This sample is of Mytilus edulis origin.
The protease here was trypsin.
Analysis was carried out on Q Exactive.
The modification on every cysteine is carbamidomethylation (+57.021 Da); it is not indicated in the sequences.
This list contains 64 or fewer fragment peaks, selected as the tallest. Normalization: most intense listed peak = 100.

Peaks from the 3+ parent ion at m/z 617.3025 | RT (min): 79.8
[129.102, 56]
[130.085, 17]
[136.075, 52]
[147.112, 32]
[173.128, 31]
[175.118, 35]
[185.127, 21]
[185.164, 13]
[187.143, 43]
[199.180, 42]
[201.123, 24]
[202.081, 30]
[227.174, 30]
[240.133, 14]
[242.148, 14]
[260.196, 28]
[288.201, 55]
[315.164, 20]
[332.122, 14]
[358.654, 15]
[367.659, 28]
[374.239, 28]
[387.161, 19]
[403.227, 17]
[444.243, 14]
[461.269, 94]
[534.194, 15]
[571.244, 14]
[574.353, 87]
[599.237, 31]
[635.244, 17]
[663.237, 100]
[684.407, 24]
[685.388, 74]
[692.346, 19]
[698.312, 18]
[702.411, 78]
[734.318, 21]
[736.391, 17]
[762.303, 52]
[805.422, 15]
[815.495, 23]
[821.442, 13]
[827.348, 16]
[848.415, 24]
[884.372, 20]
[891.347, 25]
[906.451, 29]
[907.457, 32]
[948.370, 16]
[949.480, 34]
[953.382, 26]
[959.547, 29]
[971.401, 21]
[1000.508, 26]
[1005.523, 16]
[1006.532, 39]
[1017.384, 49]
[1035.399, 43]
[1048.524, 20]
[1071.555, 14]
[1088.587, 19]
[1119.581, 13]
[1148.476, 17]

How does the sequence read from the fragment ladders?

The neutral mass of the precursor (m/z 617.3025, 3+) is 1848.886 Da.

y-ion series, C-terminus onward, starting at 19.018 (water plus a proton):
y1 147.112: +128.094 = K
y2 260.196: +113.084 = L/I
y3 374.239: +114.043 = N
y4 461.269: +87.030 = S
y5 574.353: +113.084 = L/I
y6 702.411: +128.058 = Q
y7 815.495: +113.084 = L/I
y9 959.547: +144.052 = a mass that would fit G + S
y10 1088.587: +129.040 = E
The last y ion falls 761.31 short of MH+, which corresponds to a stretch of undetermined residues

b ions in order from the N-terminus, measured from a proton (1.007):
b? 387.161: +386.154 = a stretch of undetermined residues
b? 534.194: +147.033 = M(+15.99)
b? 663.237: +129.043 = E
b? 762.303: +99.066 = V
b? 891.347: +129.044 = E
b? 948.370: +57.023 = G
b? 1035.399: +87.029 = S
b? 1148.476: +113.077 = L/I

That gives [386.154 Da]M[Oxidation]EVEGSLQLSNLK; these steps do not settle the rest. I and L are not distinguished.

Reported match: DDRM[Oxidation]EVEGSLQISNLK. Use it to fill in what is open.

The gap of 386.154 is DDR, calculated 386.155.
The peptide's calculated mass is 1848.889 Da.

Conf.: firm
Fragment ions: 129.102 y1-18 | 130.085 y1-17 | 147.112 y1 | 173.128 int SL-28 | 201.123 int SL | 202.081 int SN | 242.148 int LQ | 260.196 y2 | 315.164 int ISN | 332.122 b5^2 | 374.239 y3 | 387.161 b3 | 444.243 y4-17 | 461.269 y4 | 534.194 b4 | 574.353 y5 | 599.237 b5-64 | 635.244 a5 | 663.237 b5 | 684.407 y6-18 | 685.388 y6-17 | 698.312 b6-64 | 702.411 y6 | 762.303 b6 | 815.495 y7 | 827.348 b7-64 | 884.372 b8-64 | 891.347 b7 | 948.370 b8 | 959.547 y9 | 971.401 b9-64 | 1017.384 b9-18 | 1035.399 b9 | 1071.555 y10-17 | 1088.587 y10 | 1148.476 b10